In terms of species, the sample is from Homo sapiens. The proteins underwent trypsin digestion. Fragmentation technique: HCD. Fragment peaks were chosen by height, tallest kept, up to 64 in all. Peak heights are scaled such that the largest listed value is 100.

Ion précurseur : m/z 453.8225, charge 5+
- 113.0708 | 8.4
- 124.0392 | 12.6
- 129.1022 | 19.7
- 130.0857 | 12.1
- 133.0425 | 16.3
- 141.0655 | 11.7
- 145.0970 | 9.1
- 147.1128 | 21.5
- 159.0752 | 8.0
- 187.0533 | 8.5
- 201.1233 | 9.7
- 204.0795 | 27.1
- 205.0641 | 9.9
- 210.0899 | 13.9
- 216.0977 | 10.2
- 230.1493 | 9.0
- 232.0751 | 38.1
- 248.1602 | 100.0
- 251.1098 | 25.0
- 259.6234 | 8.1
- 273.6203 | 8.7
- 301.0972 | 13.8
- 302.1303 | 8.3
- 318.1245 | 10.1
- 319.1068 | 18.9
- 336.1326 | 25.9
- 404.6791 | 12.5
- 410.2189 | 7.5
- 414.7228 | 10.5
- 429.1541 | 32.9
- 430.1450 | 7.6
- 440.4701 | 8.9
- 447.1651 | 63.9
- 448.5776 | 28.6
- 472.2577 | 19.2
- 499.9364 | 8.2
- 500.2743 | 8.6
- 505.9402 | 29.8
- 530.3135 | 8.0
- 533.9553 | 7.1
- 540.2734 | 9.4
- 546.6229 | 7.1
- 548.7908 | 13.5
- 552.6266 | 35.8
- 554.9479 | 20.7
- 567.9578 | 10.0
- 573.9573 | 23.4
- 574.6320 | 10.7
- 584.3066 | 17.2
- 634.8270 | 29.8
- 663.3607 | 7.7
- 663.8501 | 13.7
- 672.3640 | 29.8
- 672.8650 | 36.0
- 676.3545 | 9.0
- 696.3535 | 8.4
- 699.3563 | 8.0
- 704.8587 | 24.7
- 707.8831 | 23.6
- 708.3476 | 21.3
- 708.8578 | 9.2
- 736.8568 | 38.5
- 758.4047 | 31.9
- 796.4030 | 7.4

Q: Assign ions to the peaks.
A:
y1	147.1128
y2	248.1602
y11++	672.3640
y11+++	448.5776
y12++	707.8831
y12+++	472.2577
y13++	758.4047
y13+++	505.9402
y14+++	554.9479
y15+++	573.9573
b2	232.0751
b3	319.1068
b4	447.1651
y1-H2O	129.1022
y1-NH3	130.0857
y2-H2O	230.1493
y11-H2O++	663.3607
y11-NH3++	663.8501
b3-H2O	301.0972
b4-H2O	429.1541
a1	133.0425
a2	204.0795
int. AS-H2O	141.0655
int. AS	159.0752
int. GM[+15.9949]	205.0641
int. SQ	216.0977
y11++ M+1	672.8650

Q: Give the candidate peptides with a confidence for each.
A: C[+57.0215]ASQVGM[+15.9949]TAPGTRRHIYDTK (99%)

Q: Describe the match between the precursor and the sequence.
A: By calculation the m/z is 453.8231, which means an error of -1.3 ppm.

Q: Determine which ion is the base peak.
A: The signal at m/z 248.1602 is annotated y2: the last 2 residues (TK), charge 1+.